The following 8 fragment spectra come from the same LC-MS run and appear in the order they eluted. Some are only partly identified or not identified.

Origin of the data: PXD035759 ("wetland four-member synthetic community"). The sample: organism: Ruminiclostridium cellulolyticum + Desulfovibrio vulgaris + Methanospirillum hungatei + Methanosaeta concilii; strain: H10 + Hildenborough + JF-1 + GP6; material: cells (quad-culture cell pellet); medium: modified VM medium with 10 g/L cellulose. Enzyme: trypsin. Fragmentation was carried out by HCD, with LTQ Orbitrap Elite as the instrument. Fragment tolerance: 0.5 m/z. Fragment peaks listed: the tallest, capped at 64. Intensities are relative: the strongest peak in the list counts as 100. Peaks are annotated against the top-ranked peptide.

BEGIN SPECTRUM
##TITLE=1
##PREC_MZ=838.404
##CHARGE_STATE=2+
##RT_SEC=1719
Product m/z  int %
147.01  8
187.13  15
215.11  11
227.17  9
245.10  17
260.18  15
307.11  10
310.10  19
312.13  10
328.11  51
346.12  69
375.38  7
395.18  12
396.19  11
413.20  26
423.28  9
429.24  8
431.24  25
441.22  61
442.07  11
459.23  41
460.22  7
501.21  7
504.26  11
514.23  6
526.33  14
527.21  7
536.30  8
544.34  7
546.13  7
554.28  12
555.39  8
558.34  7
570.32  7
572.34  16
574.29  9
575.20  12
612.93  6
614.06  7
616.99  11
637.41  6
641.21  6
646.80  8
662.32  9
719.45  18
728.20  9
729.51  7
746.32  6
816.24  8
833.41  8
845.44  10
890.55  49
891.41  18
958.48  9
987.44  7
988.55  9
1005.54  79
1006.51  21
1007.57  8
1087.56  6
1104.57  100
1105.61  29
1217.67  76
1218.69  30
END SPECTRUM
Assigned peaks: {"147.01": "y1", "260.18": "y2", "375.38": "y3", "504.26": "y4", "575.20": "y5", "662.32": "y6", "719.45": "y7", "833.41": "y8", "890.55": "y9", "1005.54": "y10", "1104.57": "y11", "1217.67": "y12", "245.10": "b2", "346.12": "b3", "459.23": "b4", "572.34": "b5", "558.34": "y5-NH3", "987.44": "y10-H2O", "988.55": "y10-NH3", "1087.56": "y11-NH3", "227.17": "b2-H2O", "328.11": "b3-H2O", "441.22": "b4-H2O", "554.28": "b5-H2O", "431.24": "a4", "544.34": "a5", "442.07": "b4-H2O M+1", "460.22": "b4 M+1", "891.41": "y9 M+1", "1006.51": "y10 M+1", "1105.61": "y11 M+1", "1218.69": "y12 M+1"}
Possible identities:
- EN(deam)TIIVDGNGSAEDIK | 98%
PTMs: deamidation on N2; Chemical formula: C69H114N18O30; Calculated monoisotopic mass: 1674.7948 Da

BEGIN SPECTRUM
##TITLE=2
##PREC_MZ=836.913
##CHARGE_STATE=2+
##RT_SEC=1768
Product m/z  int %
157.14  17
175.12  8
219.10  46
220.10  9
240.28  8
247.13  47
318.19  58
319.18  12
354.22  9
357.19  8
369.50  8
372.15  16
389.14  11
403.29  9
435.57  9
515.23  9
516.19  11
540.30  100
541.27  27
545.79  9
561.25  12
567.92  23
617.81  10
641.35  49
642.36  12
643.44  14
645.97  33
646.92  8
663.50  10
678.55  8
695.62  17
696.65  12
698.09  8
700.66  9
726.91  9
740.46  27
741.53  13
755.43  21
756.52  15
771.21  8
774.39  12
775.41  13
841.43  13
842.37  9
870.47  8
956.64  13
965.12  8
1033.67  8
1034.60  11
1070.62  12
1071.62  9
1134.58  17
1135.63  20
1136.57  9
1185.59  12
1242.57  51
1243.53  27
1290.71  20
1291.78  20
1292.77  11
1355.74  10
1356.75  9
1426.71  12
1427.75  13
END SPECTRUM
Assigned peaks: {"372.15": "y4", "540.30": "y6", "641.35": "y7", "740.46": "y8", "841.43": "y9", "1070.62": "y11", "1185.59": "y12", "1242.57": "y13", "1355.74": "y14", "678.55": "y14^2", "1426.71": "y15", "247.13": "b2", "318.19": "b3", "354.22": "y4-H2O", "219.10": "a2", "403.29": "a4", "541.27": "y6 M+1", "642.36": "y7 M+1", "741.53": "y8 M+1", "1071.62": "y11 M+1", "1243.53": "y13 M+1", "1356.75": "y14 M+1", "1427.75": "y15 M+1"}
Possible identities:
- FVALGDNDTVTPAAD(-h2o)GK | 60%

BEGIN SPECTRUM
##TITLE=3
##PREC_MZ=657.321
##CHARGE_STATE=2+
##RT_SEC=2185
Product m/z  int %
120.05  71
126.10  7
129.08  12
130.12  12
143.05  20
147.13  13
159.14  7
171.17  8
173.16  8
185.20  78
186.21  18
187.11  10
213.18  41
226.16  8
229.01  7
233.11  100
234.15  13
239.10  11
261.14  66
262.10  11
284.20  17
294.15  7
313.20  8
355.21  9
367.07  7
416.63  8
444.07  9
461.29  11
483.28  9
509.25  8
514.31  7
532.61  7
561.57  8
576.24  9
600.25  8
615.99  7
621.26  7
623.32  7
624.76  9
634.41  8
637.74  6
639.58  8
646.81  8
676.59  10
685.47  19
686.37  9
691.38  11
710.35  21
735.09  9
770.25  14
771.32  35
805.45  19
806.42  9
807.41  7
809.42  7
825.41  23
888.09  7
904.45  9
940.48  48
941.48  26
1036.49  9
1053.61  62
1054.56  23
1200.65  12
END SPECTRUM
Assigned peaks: {"147.13": "y1", "294.15": "y2", "509.25": "y4", "623.32": "y5", "710.35": "y6", "825.41": "y7", "940.48": "y8", "1053.61": "y9", "1200.65": "y10", "261.14": "b2", "691.38": "b6", "805.45": "b7", "129.08": "y1-H2O", "1036.49": "y9-NH3", "233.11": "a2", "461.29": "a4", "120.05": "imm(F)", "806.42": "b7 M+1", "941.48": "y8 M+1", "1054.56": "y9 M+1"}
Possible identities:
- LFLDDSNNTFK | 99%
PTMs: none; Chemical formula: C59H88N14O20; Calculated monoisotopic mass: 1312.6299 Da; Specificity: one end was not made by the enzyme

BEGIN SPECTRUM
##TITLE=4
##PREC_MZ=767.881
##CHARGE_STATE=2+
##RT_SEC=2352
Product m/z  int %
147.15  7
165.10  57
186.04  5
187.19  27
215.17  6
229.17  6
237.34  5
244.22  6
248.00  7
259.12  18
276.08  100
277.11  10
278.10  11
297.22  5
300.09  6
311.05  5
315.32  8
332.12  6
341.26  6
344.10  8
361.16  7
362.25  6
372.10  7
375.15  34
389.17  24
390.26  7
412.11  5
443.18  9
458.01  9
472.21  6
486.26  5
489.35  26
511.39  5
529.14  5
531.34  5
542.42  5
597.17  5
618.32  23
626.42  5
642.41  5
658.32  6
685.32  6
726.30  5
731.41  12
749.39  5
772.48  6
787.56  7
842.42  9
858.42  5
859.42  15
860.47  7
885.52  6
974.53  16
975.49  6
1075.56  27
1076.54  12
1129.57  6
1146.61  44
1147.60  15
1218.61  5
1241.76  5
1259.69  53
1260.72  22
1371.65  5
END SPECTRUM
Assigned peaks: {"147.15": "y1", "278.10": "y2", "375.15": "y3", "489.35": "y4", "618.32": "y5", "731.41": "y6", "859.42": "y7", "974.53": "y8", "1075.56": "y9", "1146.61": "y10", "1259.69": "y11", "276.08": "b2", "389.17": "b3", "472.21": "y4-NH3", "842.42": "y7-NH3", "1129.57": "y10-NH3", "1241.76": "y11-H2O", "259.12": "b2-NH3", "372.10": "b3-NH3", "443.18": "b4-NH3", "658.32": "b6-H2O", "1371.65": "b12-NH3", "361.16": "a3", "390.26": "b3 M+1", "860.47": "y7 M+1", "975.49": "y8 M+1", "1076.54": "y9 M+1", "1147.60": "y10 M+1", "1260.72": "y11 M+1"}
Possible identities:
- FQLATN(deam)QLENPMK | 75%
- FQLATNQ(deam)LENPMK | 25%

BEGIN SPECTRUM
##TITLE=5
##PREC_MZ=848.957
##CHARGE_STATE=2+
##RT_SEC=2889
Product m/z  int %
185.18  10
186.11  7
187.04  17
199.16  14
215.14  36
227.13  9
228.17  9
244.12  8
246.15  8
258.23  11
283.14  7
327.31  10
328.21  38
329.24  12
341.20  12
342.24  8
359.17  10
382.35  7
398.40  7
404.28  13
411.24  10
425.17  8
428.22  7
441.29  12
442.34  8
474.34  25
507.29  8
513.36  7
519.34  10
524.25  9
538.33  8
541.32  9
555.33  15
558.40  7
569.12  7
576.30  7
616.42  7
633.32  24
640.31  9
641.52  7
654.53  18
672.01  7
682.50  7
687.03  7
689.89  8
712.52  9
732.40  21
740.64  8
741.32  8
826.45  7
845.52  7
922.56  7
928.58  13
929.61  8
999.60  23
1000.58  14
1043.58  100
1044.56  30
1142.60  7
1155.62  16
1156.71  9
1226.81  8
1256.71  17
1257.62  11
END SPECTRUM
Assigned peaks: {"404.28": "y4", "519.34": "y5", "576.30": "y6", "633.32": "y7", "732.40": "y8", "845.52": "y9", "1043.58": "y11", "1142.60": "y12", "1256.71": "y13", "215.14": "b2", "328.21": "b3", "441.29": "b4", "555.33": "b5", "654.53": "b6", "258.23": "y2-H2O", "558.40": "y6-H2O", "616.42": "y7-NH3", "928.58": "y10-H2O", "513.36": "y11-H2O^2", "538.33": "b5-NH3", "187.04": "a2", "929.61": "y10-H2O M+1", "1044.56": "y11 M+1", "1257.62": "y13 M+1"}
Possible identities:
- DVLLNVPTIVGGN(deam)GAEK | 98%
PTMs: deamidation on N13; Chemical formula: C74H125N19O26; Calculated monoisotopic mass: 1695.9043 Da

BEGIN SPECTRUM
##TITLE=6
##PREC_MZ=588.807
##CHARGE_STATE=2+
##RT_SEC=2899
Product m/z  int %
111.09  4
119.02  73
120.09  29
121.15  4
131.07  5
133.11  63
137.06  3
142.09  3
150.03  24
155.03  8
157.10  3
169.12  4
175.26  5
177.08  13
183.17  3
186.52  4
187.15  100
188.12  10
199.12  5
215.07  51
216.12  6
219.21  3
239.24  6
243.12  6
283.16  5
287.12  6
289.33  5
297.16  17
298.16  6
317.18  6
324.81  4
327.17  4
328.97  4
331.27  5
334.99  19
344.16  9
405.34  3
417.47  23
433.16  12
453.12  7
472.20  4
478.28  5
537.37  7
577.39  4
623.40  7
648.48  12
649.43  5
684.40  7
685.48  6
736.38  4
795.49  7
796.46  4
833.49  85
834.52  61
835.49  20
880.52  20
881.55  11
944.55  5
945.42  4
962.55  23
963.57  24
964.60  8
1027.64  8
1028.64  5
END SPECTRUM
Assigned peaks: {"150.03": "y1", "297.16": "y2", "623.40": "y5", "736.38": "y6", "833.49": "y7", "417.47": "y7^2", "962.55": "y8", "215.07": "b2", "344.16": "b3", "880.52": "b8", "1027.64": "b9", "944.55": "y8-H2O", "187.15": "a2", "120.09": "imm(F)", "881.55": "b8 M+1", "1028.64": "b9 M+1"}
Possible identities:
- DVEPIRVAFM | 99%
PTMs: none; Chemical formula: C53H85N13O15S; Calculated monoisotopic mass: 1175.6009 Da; Specificity: one end was not made by the enzyme

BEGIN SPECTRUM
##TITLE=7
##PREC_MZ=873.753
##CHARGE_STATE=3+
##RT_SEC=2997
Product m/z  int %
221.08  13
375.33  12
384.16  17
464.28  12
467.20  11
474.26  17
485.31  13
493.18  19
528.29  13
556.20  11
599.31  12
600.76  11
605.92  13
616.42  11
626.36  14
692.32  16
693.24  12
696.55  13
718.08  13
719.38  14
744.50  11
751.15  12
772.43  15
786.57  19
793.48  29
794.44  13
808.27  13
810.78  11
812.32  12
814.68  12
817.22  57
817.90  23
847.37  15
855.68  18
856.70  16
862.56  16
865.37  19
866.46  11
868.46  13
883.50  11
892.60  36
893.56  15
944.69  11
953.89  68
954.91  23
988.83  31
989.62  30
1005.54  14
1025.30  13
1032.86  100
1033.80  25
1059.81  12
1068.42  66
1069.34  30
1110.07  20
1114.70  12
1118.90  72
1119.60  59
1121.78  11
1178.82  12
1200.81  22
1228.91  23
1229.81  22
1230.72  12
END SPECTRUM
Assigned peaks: {"464.28": "y3", "692.32": "y5", "793.48": "y6", "892.60": "y7", "1005.54": "y8", "718.08": "y12^2", "817.22": "y14^2", "953.89": "y17^2", "988.83": "y18^2", "1032.86": "y19^2", "1068.42": "y20^2", "1118.90": "y21^2", "221.08": "b2", "384.16": "b3", "485.31": "b4", "556.20": "b5", "467.20": "b4-H2O", "855.68": "b17-H2O^2", "1178.82": "b22-H2O^2", "794.44": "y6 M+1", "893.56": "y7 M+1"}
Possible identities:
- YGYTASAGTDPTKADDIVTDLW(diox)VK | 85%
PTMs: dioxidation on W22; Chemical formula: C116H175N27O42; Calculated monoisotopic mass: 2618.2388 Da

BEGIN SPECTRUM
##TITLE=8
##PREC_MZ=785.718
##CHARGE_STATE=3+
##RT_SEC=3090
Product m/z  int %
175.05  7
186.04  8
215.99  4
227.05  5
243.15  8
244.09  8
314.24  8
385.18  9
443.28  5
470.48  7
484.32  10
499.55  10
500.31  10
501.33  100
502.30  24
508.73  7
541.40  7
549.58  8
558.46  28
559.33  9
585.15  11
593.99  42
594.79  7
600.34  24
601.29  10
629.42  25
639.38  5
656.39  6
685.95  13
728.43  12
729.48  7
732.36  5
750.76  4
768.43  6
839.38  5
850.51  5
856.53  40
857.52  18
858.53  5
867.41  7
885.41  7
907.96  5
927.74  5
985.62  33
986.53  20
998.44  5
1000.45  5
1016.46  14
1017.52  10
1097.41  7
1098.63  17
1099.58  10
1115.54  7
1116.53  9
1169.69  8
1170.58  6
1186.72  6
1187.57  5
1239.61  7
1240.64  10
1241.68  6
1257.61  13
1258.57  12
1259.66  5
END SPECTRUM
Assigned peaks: {"175.05": "y1", "501.33": "y4", "600.34": "y5", "728.43": "y6", "856.53": "y8", "985.62": "y9", "1098.63": "y10", "1169.69": "y11", "1240.64": "y12", "850.51": "y16^2", "656.39": "b5", "885.41": "b7", "1016.46": "b8", "1115.54": "b9", "558.46": "b9^2", "593.99": "b10^2", "1257.61": "b11", "629.42": "b11^2", "685.95": "b12^2", "484.32": "y4-NH3", "768.43": "y7-NH3", "227.05": "b2-NH3", "639.38": "b5-NH3", "867.41": "b7-H2O", "998.44": "b8-H2O", "1239.61": "b11-H2O", "502.30": "y4 M+1", "601.29": "y5 M+1", "729.48": "y6 M+1", "857.52": "y8 M+1", "986.53": "y9 M+1", "1017.52": "b8 M+1", "1099.58": "y10 M+1", "1170.58": "y11 M+1", "1241.68": "y12 M+1", "1258.57": "b11 M+1"}
Possible identities:
- QDPEWQTMVAALQ(deam)AGQVPTQR | 80%
- QDPEWQTMVAALQAGQ(deam)VPTQR | 15%